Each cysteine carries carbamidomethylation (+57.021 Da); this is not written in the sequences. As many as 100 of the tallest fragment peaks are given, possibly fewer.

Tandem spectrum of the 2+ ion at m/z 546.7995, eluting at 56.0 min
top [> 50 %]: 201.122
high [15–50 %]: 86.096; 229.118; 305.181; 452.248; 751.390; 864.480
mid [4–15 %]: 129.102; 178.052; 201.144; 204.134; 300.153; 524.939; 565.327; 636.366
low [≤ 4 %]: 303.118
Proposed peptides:
1. DLLDALFTGK, 0.99
Formula: C50H81N11O16 | Theoretical neutral mass: 1091.5863 Da | Intensity explained: 95% | Bond coverage: 7 of 9 | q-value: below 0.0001 | Source protein: Cystathionine beta-synthase (RAM_41650, A0A9R0P5N4) | Neutral mass: 1091.584 Da | Order not shown by the fragments: D1-L2, G9-K10
Peaks accounted for: 86.096 = Imm-L/I, 129.102 = y(1)-18, 201.122 = a(2), 204.134 = y(2), 229.118 = b(2), 300.153 = int(LDA), 305.181 = y(3), 452.248 = y(4), 565.327 = y(5), 636.366 = y(6), 751.390 = y(7), 864.480 = y(8)

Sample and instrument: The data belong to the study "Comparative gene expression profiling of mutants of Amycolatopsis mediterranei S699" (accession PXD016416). The material is from Amycolatopsis mediterranei S699. Cells lysed in SDS/DTT buffer with heat-freeze cycles and bead beating, acetone/TCA precipitation, trypsin digestion (in-solution or in-gel), nanoLC C18 reversed-phase with data-dependent MS/MS on an Orbitrap. Experimental condition: material: cells. The digesting enzyme was trypsin. The mass spectrometer was Q Exactive.